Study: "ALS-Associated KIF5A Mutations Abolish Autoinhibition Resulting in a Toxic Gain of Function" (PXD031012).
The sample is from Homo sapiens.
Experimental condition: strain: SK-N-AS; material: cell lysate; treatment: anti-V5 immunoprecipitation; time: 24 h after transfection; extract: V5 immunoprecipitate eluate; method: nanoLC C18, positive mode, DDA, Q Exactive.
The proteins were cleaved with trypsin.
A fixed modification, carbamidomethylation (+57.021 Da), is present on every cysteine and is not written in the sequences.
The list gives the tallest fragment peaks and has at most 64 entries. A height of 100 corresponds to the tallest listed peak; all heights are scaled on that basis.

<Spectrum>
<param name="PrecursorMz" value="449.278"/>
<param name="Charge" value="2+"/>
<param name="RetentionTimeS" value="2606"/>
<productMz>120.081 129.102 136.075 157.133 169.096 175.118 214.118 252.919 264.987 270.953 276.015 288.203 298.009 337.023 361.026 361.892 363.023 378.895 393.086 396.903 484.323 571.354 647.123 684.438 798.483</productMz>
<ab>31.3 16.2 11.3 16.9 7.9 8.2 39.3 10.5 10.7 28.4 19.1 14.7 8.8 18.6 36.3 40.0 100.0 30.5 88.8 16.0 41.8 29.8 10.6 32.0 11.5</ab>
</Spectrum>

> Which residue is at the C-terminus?
Arginine, i.e. R.

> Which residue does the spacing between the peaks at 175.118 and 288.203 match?
Gap of 113.085 observed, consistent with residue mass 113.084 for leucine or isoleucine (L/I).

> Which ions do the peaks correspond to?
175.118 -> y1+ +R | 288.203 -> y2+ +I | 484.323 -> y4+ +PV | 571.354 -> y5+ +S | 684.438 -> y6+ +L | 798.483 -> y7+ +N | 214.118 -> b2+ +VN

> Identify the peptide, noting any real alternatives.
VNLSPVIR
Confidence: 99%

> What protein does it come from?
Coiled-coil domain-containing protein 71 (CCDC71, Q8IV32), residues 450 to 457.

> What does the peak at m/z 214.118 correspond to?
The peak at m/z 214.118 belongs to b2+, i.e. the first 2 residues (VN), charge 1+.